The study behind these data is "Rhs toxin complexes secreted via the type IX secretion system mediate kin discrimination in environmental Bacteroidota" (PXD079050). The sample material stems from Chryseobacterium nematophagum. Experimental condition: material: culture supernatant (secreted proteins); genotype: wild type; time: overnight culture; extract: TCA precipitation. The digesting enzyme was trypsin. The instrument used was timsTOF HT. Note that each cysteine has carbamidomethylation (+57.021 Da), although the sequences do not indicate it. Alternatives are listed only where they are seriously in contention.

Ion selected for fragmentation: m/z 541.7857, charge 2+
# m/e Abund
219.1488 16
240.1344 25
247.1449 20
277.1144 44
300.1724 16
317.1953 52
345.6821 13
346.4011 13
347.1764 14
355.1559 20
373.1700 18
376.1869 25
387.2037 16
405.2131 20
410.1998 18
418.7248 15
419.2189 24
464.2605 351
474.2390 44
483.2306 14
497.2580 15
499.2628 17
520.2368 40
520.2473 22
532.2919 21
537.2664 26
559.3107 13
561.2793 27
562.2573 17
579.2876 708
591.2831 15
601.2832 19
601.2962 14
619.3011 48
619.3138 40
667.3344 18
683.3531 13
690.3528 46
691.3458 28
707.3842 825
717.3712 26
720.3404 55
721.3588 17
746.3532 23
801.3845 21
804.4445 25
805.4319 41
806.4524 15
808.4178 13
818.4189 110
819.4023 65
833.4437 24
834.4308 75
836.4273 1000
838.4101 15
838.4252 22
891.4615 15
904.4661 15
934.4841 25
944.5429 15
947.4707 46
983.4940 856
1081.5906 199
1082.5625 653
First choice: VFEKDFAAR
Match confidence: 0.99
Lower-ranked matches: none found
Modifications: none | Calculated monoisotopic mass: 1081.5556 Da | Error: +1.1 ppm | Backbone bonds with an ion: 7 of 8 | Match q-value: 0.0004 | Peptide ends: one end was not made by the enzyme | Order taken from the database: A8-R9
Labelled peaks: [(219.1488, "a2"), (247.1449, "b2"), (300.1724, "y3-NH3"), (317.1953, "y3"), (345.6821, "y6-NH3^2+"), (373.1700, "internal EKD"), (376.1869, "b3"), (387.2037, "internal FEK-H2O"), (405.2131, "internal FEK"), (410.1998, "b7-H2O^2+"), (418.7248, "y7^2+"), (419.2189, "b7^2+"), (464.2605, "y4"), (561.2793, "y5-H2O"), (562.2573, "y5-NH3"), (579.2876, "y5"), (601.2962, "b5-H2O"), (619.3138, "b5"), (690.3528, "y6-NH3"), (707.3842, "y6"), (818.4189, "y7-H2O"), (819.4023, "b7-H2O"), (836.4273, "y7"), (983.4940, "y8"), (1082.5625, "prec")]